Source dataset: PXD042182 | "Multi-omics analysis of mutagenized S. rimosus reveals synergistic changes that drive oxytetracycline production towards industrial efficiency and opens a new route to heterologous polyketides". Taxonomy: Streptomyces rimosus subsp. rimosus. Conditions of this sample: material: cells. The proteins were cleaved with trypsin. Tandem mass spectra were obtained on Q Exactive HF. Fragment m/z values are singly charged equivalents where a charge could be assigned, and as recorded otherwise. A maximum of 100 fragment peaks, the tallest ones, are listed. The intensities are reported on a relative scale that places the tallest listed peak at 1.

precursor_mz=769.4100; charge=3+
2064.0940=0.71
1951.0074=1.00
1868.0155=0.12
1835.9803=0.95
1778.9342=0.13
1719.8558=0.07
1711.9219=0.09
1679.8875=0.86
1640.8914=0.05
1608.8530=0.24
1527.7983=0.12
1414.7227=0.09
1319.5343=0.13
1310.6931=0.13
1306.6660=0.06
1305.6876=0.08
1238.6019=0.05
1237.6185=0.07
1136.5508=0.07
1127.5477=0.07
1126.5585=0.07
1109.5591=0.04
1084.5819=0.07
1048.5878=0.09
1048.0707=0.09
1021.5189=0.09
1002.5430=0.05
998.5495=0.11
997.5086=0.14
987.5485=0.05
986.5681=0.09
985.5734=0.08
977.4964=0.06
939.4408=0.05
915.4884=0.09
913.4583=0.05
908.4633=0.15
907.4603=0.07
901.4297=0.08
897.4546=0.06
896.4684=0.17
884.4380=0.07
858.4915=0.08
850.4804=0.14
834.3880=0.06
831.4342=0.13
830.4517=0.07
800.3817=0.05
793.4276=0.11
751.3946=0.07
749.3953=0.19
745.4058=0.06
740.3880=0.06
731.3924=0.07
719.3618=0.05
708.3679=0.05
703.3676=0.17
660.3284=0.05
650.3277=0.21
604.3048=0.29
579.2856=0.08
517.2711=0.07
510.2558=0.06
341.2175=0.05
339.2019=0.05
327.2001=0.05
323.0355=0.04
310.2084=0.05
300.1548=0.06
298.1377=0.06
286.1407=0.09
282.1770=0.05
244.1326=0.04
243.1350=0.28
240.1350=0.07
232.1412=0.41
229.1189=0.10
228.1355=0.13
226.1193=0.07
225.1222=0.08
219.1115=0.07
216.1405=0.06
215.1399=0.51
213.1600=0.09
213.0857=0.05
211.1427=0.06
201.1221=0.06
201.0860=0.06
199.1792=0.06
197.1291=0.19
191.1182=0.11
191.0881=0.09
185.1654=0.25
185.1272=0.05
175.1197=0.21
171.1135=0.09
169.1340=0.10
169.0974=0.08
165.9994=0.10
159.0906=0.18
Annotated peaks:
  169.13 internal PV-CO
  171.11 internal VA
  175.12 y1
  191.12 internal AF-CO
  197.13 internal PV
  201.12 internal VT
  215.14 a2
  219.11 internal AF
  225.12 b2-H2O
  228.14 internal GVA
  229.12 internal LD
  232.14 y2
  243.14 b2
  286.14 internal LDG
  510.26 b5-H2O
  517.27 y5
  604.30 y6
  703.37 y7
  731.39 y14 2+
  793.43 b15-H2O 2+
  831.43 y16-H2O 2+
  907.46 y9
  915.49 b18-NH3 2+
  1109.56 y11
  1305.69 y13
  1608.85 y15
  1679.89 y16
  1778.93 y17
  1835.98 y18
  1951.01 y19
  2064.09 y20
Potential peptides:
#1 ELLDGVAFRPVTTGFVSGLDGR (secure, 99%)
Mods: none; Formula: C103H164N28O32; Share of listed intensity explained: 57%; Source protein: Phthiocerol synthesis polyketide synthase type I PpsE (ppsE1, A0ABY3YRZ8); Protein positions: 752-773; Residues the ladder does not order: E1-L2, P10-V11, G14-F15, G18-D20